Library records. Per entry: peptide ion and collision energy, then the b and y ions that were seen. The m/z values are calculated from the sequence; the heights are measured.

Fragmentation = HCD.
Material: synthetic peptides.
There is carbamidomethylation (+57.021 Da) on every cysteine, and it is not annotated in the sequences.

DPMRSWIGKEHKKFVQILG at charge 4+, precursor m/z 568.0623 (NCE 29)
[189.12,201] [y2],[213.09,11] [b2],[302.21,8] [y3],[387.17,24] [b6++],[489.25,9] [b12+++],
[600.80,18] [b10++],[613.99,32] [b15+++],[656.68,557] [b16+++],[669.32,26] [b11++],[686.39,23] [y17+++],
[694.38,999] [b17+++],[732.07,20] [b18+++],[733.37,13] [b12++],[773.34,38] [b6],[886.42,12] [b7],
[984.52,26] [b16++],[1071.54,9] [b9]

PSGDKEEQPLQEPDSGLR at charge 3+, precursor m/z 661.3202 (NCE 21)
[175.12,32] [y1],[185.09,68] [b2],[322.67,246] [y6++],[345.22,20] [y3],[357.14,48] [b4],
[387.19,44] [y7++],[432.26,125] [y4],[436.19,185] [b8++],[451.22,98] [y8++],[484.72,287] [b9++],
[541.26,771] [b10++],[547.28,36] [y5],[556.29,724] [y10++],[605.29,565] [b11++],[614.28,53] [b6],
[620.32,33] [y11++],[644.34,856] [y6],[669.81,999] [b12++],[743.32,40] [b7],[773.38,408] [y7],
[775.85,86] [b14++],[819.37,128] [b15++],[871.38,362] [b8],[899.43,151] [y16++],[901.44,588] [y8],
[904.42,23] [b17++],[942.95,141] [y17++],[1014.52,46] [y9],[1081.52,96] [b10],[1111.57,86] [y10],
[1209.57,20] [b11],[1338.62,45] [b12]

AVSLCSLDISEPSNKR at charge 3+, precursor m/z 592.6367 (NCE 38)
[171.11,465] [b2],[175.12,355] [y1],[258.14,197] [b3],[301.17,99] [y5++],[303.21,43] [y2],
[409.21,47] [y7++],[417.26,36] [y3],[465.75,39] [y8++],[504.29,93] [y4],[523.27,50] [y9++],
[531.26,15] [b5],[579.81,34] [y10++],[601.34,999] [y5],[623.33,80] [y11++],[703.34,161] [y12++],
[730.38,188] [y6],[803.40,63] [y14++],[817.42,766] [y7],[930.50,352] [y8],[1045.53,391] [y9],
[1046.52,175] [b10],[1158.61,131] [y10],[1245.64,197] [y11],[1405.67,43] [y12]

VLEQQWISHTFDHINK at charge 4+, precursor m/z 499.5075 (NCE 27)
[147.11,99] [y1],[213.16,713] [b2],[256.15,64] [y4++],[261.16,242] [y2],[313.67,11] [y5++],
[337.84,23] [y8+++],[342.20,62] [b3],[366.85,54] [y9+++],[374.24,77] [y3],[387.20,21] [y6++],
[404.54,68] [y10+++],[437.72,61] [y7++],[466.57,48] [y11+++],[470.26,52] [b4],[506.25,236] [y8++],
[509.26,31] [y12+++],[511.30,192] [y4],[541.26,243] [b13+++],[549.77,999] [y9++],[551.94,114] [y13+++],
[594.96,203] [y14+++],[598.32,149] [b5],[606.31,909] [y10++],[626.33,99] [y5],[632.65,314] [y15+++],
[699.35,786] [y11++],[763.38,374] [y12++],[773.39,89] [y6],[784.40,51] [b6],[811.39,38] [b13++],
[827.41,205] [y13++],[874.44,165] [y7],[891.93,96] [y14++],[1011.50,27] [y8],[1098.53,67] [y9],
[1211.62,16] [y10],[1397.70,10] [y11]

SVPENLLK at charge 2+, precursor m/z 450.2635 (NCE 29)
[147.11,61] [y1],[187.11,160] [b2],[260.20,20] [y2],[357.21,999] [y6++],[373.28,13] [y3],
[406.75,2] [y7++],[487.32,62] [y4],[616.37,89] [y5],[713.42,683] [y6]

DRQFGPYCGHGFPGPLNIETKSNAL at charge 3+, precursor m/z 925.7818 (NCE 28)
[132.10,14] [y1],[203.14,39] [y2],[272.14,45] [b2],[317.18,14] [y3],[400.19,21] [b3],
[404.21,26] [y4],[532.31,85] [y5],[547.26,61] [b4],[600.34,39] [y11++],[604.28,64] [b5],
[609.76,267] [b10++],[633.36,116] [y6],[638.27,907] [b11++],[677.37,500] [y13++],[711.80,999] [b12++],
[750.91,26] [y14++],[760.33,53] [b13++],[762.40,104] [y7],[779.42,18] [y15++],[788.84,290] [b14++],
[847.95,27] [y16++],[864.40,72] [b7],[875.48,61] [y8],[893.91,215] [b16++],[950.93,282] [b17++],
[989.53,67] [y9],[1007.47,180] [b18++],[1024.43,59] [b8],[1071.99,251] [b19++],[1081.45,118] [b9],
[1115.04,35] [y21++],[1122.52,98] [b20++],[1199.66,43] [y11],[1218.51,55] [b10],[1256.68,30] [y12],
[1275.53,23] [b11],[1353.74,212] [y13],[1422.60,81] [b12]

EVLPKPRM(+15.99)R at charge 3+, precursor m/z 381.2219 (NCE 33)
[175.12,272] [y1],[229.12,85] [b2],[288.16,100] [y4++],[342.20,18] [b3],[352.21,103] [y5++],
[400.73,999] [y6++],[457.27,279] [y7++],[506.81,36] [y8++],[575.31,49] [y4]

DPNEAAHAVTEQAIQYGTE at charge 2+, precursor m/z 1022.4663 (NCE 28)
[148.06,88] [y1],[213.09,47] [b2],[249.11,249] [y2],[306.13,103] [y3],[456.17,64] [b4],
[469.19,472] [y4],[527.21,69] [b5],[568.25,56] [b11++],[597.25,425] [y5],[598.25,120] [b6],
[632.28,441] [b12++],[667.80,999] [b13++],[710.34,122] [y6],[724.34,259] [b14++],[735.31,138] [b7],
[781.37,60] [y7],[788.37,242] [b15++],[806.34,200] [b8],[869.91,321] [b16++],[898.42,48] [b17++],
[905.41,573] [b9],[909.43,43] [y8],[1006.46,141] [b10],[1135.50,204] [b11],[1263.56,165] [b12],
[1334.60,350] [b13],[1447.68,279] [b14],[1575.74,57] [b15]

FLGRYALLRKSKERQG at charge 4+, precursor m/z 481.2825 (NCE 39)
[204.10,22] [y2],[352.69,16] [y6++],[360.20,66] [y3],[489.24,45] [y4],[535.65,36] [y13+++],
[551.33,48] [y9++],[554.66,854] [y14+++],[573.68,17] [b14+++],[592.35,999] [y15+++],[607.87,76] [y10++],
[617.34,40] [y5],[643.39,97] [y11++],[704.37,90] [y6],[724.92,121] [y12++],[832.46,78] [y7]

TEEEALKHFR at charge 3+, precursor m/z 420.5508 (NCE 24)
[175.12,30] [y1],[230.13,54] [y3++],[231.10,231] [b2],[294.17,23] [y4++],[322.19,43] [y2],
[350.72,21] [y5++],[360.14,11] [b3],[386.23,98] [y6++],[450.76,121] [y7++],[459.25,143] [y3],
[489.18,5] [b4],[515.28,999] [y8++],[560.22,4] [b5],[579.80,483] [y9++],[587.34,91] [y4],
[700.43,33] [y5],[771.46,33] [y6],[900.51,10] [y7]

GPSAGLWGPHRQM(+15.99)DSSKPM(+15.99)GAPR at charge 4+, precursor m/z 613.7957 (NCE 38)
[155.08,829] [b2],[175.12,185] [y1],[242.11,593] [b3],[258.14,133] [y7+++],[272.17,119] [y2],
[313.15,119] [b4],[322.66,769] [y6++],[386.71,118] [y7++],[400.23,370] [y4],[473.74,292] [y9++],
[483.26,215] [b6],[547.27,120] [y5],[576.28,157] [y15+++],[595.28,455] [y16+++],[635.97,403] [b18+++],
[644.32,999] [y6],[657.31,345] [y17+++],[669.34,131] [b7],[695.00,109] [y18+++],[714.01,166] [y19+++],
[737.69,178] [y20+++],[815.38,116] [y14++],[823.41,98] [b9],[892.42,259] [y16++],[946.48,156] [y9],
[953.45,311] [b18++]

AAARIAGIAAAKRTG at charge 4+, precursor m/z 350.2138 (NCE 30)
[143.08,242] [b2],[185.61,21] [b4++],[214.12,19] [b3],[231.15,33] [y4++],[266.66,250] [y5++],
[302.18,388] [y6++],[306.18,16] [b7++],[333.19,165] [y3],[337.70,423] [y7++],[362.73,18] [b8++],
[370.22,60] [b4],[395.58,23] [y12+++],[398.25,25] [b9++],[419.26,206] [y13+++],[422.75,53] [y9++],
[442.94,282] [y14+++],[458.27,23] [y10++],[461.28,470] [y4],[469.28,510] [b11++],[483.30,77] [b5],
[514.81,20] [y11++],[532.32,866] [y5],[533.33,235] [b12++],[603.36,999] [y6],[611.36,98] [b7],
[628.38,20] [y13++],[674.39,777] [y7],[724.45,252] [b8],[795.48,55] [b9]

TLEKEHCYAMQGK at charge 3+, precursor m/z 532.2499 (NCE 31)
[147.11,249] [y1],[204.13,141] [y2],[215.14,286] [b2],[332.19,63] [y3],[429.19,70] [y7++],
[449.71,68] [b7++],[497.72,67] [y8++],[531.24,70] [b8++],[534.27,233] [y5],[626.28,205] [y10++],
[690.81,999] [y11++],[697.33,165] [y6],[747.35,125] [y12++],[857.36,98] [y7],[1123.47,72] [y9]

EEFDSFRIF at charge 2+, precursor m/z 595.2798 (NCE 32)
[166.09,173] [y1],[259.09,284] [b2],[279.17,45] [y2],[435.27,189] [y3],[466.24,12] [y7++],
[582.34,348] [y4],[669.37,999] [y5],[784.40,975] [y6],[911.39,37] [b7],[931.47,865] [y7],
[1060.51,44] [y8]